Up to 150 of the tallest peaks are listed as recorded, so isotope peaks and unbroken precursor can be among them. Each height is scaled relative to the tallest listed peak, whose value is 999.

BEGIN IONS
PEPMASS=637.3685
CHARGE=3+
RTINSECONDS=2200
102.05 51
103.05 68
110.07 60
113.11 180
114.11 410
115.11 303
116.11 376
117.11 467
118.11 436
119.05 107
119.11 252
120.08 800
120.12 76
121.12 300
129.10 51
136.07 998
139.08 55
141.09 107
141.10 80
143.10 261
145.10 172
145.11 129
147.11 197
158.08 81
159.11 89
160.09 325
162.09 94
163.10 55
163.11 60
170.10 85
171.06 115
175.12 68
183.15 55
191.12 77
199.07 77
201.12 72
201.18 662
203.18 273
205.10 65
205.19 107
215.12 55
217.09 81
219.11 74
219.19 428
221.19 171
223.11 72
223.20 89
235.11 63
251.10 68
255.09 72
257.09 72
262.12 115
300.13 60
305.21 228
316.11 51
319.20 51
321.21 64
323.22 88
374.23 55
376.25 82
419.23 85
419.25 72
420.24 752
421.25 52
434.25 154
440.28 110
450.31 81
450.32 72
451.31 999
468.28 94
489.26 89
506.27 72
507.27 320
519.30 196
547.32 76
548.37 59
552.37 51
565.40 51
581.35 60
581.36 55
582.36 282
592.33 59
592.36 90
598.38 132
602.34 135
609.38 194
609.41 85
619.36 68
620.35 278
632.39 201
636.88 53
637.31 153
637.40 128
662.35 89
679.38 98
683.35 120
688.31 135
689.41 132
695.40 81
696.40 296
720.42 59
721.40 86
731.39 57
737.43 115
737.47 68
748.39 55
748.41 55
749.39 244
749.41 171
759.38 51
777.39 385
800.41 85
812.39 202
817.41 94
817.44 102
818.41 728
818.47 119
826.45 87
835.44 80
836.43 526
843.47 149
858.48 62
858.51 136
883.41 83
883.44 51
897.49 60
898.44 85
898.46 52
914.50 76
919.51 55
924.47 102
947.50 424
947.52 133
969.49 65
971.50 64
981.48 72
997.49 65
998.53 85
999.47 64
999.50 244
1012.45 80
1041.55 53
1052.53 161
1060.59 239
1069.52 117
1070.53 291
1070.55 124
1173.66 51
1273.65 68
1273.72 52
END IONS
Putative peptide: (itraq8)-DVIGEELIQGTK(itraq8) - 0.99
Modified residues: an iTRAQ 8-plex tag on the N-terminus and an iTRAQ 8-plex tag on K12
Share of listed intensity explained: 29%
Backbone bonds with an ion: 10 of 11
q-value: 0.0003
Organism: Mus musculus
Observed mass: 1909.084 Da
Order not fixed by the main ion series: none
Ions assigned: 102.05 imm E; 113.11 tag reporter; 114.11 tag reporter; 115.11 tag reporter; 116.11 tag reporter; 117.11 tag reporter; 118.11 tag reporter; 119.11 tag reporter; 120.12 tag reporter; 121.12 tag reporter; 316.11 internal-GEE; 420.24 b1; 451.31 y1; 519.30 b2; 552.37 y2; 592.36 y3-NH3; 602.34 y8-H2O 2+; 609.38 y3; 632.39 b3; 689.41 b4; 696.40 y10 2+; 720.42 y4-NH3; 737.43 y4; 947.50 b6; 1060.59 b7; 1173.66 b8

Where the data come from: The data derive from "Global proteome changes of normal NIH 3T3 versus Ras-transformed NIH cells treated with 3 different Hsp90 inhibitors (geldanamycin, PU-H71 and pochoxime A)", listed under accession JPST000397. The analysed material came from Mus musculus. Conditions of this sample: material: cultured fibroblast cells; time: 24 h treatment; medium: DMEM with 10% fetal bovine serum; mixed in run: normal NIH-3T3 and Ras-transformed NIH-3T3 cells treated with vehicle (DMSO), geldanamycin, PU-H71 or pochoxime A. Protease used: trypsin. Measurements were performed with TripleTOF 5600 as the instrument.